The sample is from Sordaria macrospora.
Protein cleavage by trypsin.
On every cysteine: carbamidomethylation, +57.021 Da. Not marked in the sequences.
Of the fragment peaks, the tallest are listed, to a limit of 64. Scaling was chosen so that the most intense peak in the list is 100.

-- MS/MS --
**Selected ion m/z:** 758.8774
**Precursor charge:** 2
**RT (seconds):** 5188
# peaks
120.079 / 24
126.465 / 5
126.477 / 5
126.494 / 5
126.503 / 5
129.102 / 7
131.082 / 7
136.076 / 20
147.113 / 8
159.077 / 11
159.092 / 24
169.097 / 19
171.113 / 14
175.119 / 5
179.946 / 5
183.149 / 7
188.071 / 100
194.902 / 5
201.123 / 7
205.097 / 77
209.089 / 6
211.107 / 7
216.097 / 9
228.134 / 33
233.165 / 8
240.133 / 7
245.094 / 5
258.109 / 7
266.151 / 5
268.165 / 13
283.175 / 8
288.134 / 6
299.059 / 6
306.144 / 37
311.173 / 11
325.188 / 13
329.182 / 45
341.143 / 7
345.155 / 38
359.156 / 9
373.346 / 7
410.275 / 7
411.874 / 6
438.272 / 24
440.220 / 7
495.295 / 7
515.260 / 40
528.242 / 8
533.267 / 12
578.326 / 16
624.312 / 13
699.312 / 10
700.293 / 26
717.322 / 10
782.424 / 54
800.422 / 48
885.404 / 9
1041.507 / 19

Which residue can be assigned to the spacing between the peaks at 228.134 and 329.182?
The step is 101.048; threonine (T) has residue mass 101.048 and matches it.

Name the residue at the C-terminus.
Tryptophan [W].

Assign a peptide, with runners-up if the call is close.
LNTGAEMPAVGLGTW, 0.99

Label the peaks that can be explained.
y1 (205.097), y2 (306.144), y5 (533.267), y8 (800.422), b2 (228.134), b3 (329.182), b7 (717.322), b9 (885.404), b11 (1041.507), y2-H2O (288.134), y3-H2O (345.155), y5-H2O (515.260), y8-H2O (782.424), b2-NH3 (211.107), b3-H2O (311.173), b7-H2O (699.312), b7-NH3 (700.293), int. TG-CO (131.082), int. TG (159.077), int. PA (169.097), int. AV (171.113), int. NT (216.097), int. GAE (258.109), int. PAV (268.165), int. PAVG (325.188), int. TGAE (359.156), int. PAVGL (438.272), immonium W (159.092)

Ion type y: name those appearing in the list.
y1, y2, y5 and y8.

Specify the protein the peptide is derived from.
NADP-dependent oxidoreductase domain-containing protein (SMACR_01090, A0A8S8ZGU4), residues 37 to 51.